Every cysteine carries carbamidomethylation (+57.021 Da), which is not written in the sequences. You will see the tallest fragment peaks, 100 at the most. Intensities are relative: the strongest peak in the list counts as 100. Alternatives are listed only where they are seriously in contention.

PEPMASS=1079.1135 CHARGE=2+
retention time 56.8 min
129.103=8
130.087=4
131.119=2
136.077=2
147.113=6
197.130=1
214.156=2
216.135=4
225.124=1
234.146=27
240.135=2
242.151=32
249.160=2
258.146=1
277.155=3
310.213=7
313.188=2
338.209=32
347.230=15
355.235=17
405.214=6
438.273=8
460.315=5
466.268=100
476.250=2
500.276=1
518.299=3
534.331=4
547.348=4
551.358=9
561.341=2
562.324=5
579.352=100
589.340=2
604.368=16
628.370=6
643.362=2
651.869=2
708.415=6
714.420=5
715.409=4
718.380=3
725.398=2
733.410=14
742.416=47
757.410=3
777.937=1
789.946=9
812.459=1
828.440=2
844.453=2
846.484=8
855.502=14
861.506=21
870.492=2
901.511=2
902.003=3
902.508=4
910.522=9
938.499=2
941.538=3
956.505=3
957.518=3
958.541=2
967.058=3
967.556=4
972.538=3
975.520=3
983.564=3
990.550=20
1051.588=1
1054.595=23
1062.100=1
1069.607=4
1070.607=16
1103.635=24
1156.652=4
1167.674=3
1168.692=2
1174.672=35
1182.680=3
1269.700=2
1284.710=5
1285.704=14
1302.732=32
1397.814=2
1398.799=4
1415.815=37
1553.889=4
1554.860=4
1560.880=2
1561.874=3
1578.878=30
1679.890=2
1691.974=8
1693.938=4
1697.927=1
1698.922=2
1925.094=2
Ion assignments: 579.352 [b5], 466.268 [b4], 742.416 [b6], 1415.815 [y13], 1174.672 [y11], 242.151 [internal LQ], 338.209 [b3], 1302.732 [y12], 1578.878 [y14], 234.146 [y2], 1103.635 [y10], 1054.595 [b9], 861.506 [y8], 990.550 [y9], 355.235 [internal LLQ], 604.368 [y6], 1070.607 [precursor-NH3 2+], 347.230 [y3], 855.502 [b7], 1285.704 [y12-NH3], 733.410 [y7], 551.358 [a5], 789.946 [y14 2+], 910.522 [y16 2+], 438.273 [a4], 846.484 [y15 2+], 1691.974 [y15], 129.103 [y1-H2O], 310.213 [a3], 708.415 [y13 2+], 147.113 [y1], 405.214 [internal QLY], 1284.710 [y12-H2O], 460.315 [y4], 714.420 [a6], 562.324 [b5-NH3], 902.508 [y16-NH3 2+ iso1], 216.135 [y2-H2O], 547.348 [y5], 130.087 [y1-NH3], 967.556 [y17 2+ iso1], 1398.799 [y13-NH3], 1156.652 [y11-H2O], 1167.674 [b10], 972.538 [y9-H2O], 902.003 [y16-NH3 2+], 277.155 [internal LY], 1561.874 [y14-H2O iso1], 967.058 [y17 2+], 983.564 [b8], 518.299 [internal LQLY], 214.156 [internal LQ-CO], 313.188 [internal LQA], 643.362 [y12-NH3 2+], 476.250 [internal YLQA], 901.511 [y16-H2O 2+], 651.869 [y12 2+], 136.077 [Imm-Y], 561.341 [b5-H2O], 240.135 [internal EK-H2O], 1560.880 [y14-H2O], 1397.814 [y13-H2O], 249.160 [internal LY-CO], 1698.922 [b15 iso1], 958.541 [y17-NH3 2+], 197.130 [a2], 225.124 [b2], 500.276 [internal LEKE], 258.146 [internal EK], 1697.927 [b15]
Top hit: [Gln->pyro-Glu]-QLLQLYLQALEKEGSLLSK 0.99
PTMs: cyclisation to pyroglutamate on the N-terminus; Formula: C99H165N23O30; Backbone bonds with an ion: 17 of 18; Protein: DNA fragmentation factor subunit alpha (DFFA, O00273); Position in protein: 190-208; Taxon: Homo sapiens; Neutral mass: 2156.212 Da; Residues the ladder does not order: Q1-L2

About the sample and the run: The sample derives from Homo sapiens. Protein cleavage by trypsin. Note that fragmentation was by HCD.